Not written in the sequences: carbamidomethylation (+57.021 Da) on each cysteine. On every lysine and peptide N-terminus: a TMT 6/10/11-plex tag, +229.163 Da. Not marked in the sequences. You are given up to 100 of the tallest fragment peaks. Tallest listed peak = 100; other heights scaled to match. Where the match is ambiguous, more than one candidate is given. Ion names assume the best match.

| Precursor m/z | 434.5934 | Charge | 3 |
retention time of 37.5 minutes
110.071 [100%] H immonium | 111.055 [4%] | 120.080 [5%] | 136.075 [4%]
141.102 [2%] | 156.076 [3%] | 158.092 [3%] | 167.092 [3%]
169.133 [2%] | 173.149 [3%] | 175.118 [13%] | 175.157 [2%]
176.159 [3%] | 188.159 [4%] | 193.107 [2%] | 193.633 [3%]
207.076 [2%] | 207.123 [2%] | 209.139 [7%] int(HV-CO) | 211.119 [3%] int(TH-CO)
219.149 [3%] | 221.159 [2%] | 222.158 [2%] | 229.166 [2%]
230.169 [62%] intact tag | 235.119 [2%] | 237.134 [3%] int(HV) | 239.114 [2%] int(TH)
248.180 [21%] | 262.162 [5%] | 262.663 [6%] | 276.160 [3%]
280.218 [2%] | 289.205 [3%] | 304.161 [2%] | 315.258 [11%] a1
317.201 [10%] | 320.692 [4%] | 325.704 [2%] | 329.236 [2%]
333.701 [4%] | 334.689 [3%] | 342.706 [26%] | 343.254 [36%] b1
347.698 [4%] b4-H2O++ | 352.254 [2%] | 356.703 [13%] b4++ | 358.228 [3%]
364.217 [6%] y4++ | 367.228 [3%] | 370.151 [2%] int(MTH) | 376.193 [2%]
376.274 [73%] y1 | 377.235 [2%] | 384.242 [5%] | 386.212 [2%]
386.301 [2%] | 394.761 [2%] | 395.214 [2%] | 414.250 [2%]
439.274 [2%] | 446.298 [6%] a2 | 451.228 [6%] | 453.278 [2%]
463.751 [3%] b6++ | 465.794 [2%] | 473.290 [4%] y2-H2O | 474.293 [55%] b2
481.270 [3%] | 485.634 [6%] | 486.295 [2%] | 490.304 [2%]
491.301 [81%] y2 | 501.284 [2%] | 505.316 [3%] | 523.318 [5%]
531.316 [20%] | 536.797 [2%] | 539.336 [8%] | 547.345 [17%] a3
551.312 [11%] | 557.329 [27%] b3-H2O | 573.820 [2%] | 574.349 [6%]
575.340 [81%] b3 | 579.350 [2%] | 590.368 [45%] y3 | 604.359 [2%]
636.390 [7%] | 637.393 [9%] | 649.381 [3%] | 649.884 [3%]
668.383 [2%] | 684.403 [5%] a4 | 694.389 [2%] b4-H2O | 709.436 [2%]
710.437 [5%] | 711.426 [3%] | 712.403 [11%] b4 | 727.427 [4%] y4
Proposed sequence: LMTHVDK
Est. probability: 99%
Not ruled out: none found
Modified residues: only the fixed ones | Monoisotopic mass: 1300.7579 Da | Explained intensity: 69% | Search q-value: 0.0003 | Order not shown by the fragments: none

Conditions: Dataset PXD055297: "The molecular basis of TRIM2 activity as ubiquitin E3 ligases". The study's record names Homo sapiens and Mus musculus. The sample: method: TMT isobaric labelling, high pH reversed-phase fractionation, nanoLC-MS/MS DDA; fraction: fraction 3. Digestion protease: trypsin. Fragmentation technique: HCD.